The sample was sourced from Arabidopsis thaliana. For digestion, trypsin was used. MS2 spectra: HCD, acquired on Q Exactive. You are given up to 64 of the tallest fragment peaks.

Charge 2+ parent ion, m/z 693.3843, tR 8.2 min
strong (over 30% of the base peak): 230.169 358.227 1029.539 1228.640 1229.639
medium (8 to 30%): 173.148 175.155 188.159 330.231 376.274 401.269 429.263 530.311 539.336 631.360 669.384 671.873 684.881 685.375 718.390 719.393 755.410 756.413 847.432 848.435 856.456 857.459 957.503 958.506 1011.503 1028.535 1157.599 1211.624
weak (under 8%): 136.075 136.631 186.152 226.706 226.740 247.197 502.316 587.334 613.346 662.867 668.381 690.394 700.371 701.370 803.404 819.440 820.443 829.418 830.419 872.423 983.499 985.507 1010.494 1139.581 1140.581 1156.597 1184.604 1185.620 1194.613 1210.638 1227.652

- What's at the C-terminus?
  K (lysine).

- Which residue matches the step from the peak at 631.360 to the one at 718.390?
  A residue mass of 87.032, that of serine (S), matches the observed gap of 87.030.

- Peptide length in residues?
  It has 8 residues.

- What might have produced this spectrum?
  [TMT6plex]-QATTSEYK[TMT6plex]
ID confidence: confident

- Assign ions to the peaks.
  tag ion 230.169; b1 358.227; y1 376.274; a1 330.231; y2 539.336; b2 429.263; b6 847.432; y7 1028.535; b3 530.311; y4 755.410; y5 856.456; y6 957.503; b4 631.360; b5 718.390; a2 401.269; y3 668.381; b7 1010.494; a6 819.440; a3 502.316; b4-H2O 613.346; b5-NH3 701.370; b6-H2O 829.418; a5 690.394; Y immonium 136.075

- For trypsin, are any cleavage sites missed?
  No.